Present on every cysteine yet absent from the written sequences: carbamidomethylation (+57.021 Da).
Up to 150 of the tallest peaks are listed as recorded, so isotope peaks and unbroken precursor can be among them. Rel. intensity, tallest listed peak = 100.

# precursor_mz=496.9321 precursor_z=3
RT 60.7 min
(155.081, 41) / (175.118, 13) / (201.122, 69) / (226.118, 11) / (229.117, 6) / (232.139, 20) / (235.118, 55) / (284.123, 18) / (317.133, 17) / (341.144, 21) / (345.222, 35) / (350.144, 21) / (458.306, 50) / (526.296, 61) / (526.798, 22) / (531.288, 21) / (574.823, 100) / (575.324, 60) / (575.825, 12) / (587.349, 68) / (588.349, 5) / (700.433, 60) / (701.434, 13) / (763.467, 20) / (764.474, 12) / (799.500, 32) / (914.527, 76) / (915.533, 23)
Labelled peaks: 155.081 is b2, 175.118 is y1, 226.118 is b3, 232.139 is y2, 235.118 is int. PH, 284.123 is int. PAD, 341.144 is b4, 345.222 is y3, 350.144 is int. DPH, 458.306 is y4, 526.296 is y9^2, 526.798 is y9^2 isotope, 574.823 is y10^2, 575.324 is y10^2 isotope, 575.825 is y10^2 2nd isotope, 587.349 is y5, 588.349 is y5 isotope, 700.433 is y6, 701.434 is y6 isotope, 799.500 is y7, 914.527 is y8, 915.533 is y8 isotope
Interpretation: GPADPHDVLEILGR, 99%
Formula: C65H105N19O21 | Theoretical neutral mass: 1487.7732 Da | Share of listed intensity explained: 85% | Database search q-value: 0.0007 | Observed mass: 1487.774 Da | Order not shown by the fragments: G1-P2

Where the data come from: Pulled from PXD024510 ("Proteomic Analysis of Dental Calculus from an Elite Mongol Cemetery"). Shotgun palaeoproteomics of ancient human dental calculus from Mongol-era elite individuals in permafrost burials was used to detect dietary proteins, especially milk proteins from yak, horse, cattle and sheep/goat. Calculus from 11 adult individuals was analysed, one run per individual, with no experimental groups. Experimental condition: organism: Homo sapiens; material: dental calculus (archaeological); extract: SP3 protein extraction, trypsin digest. Proteins were digested with trypsin.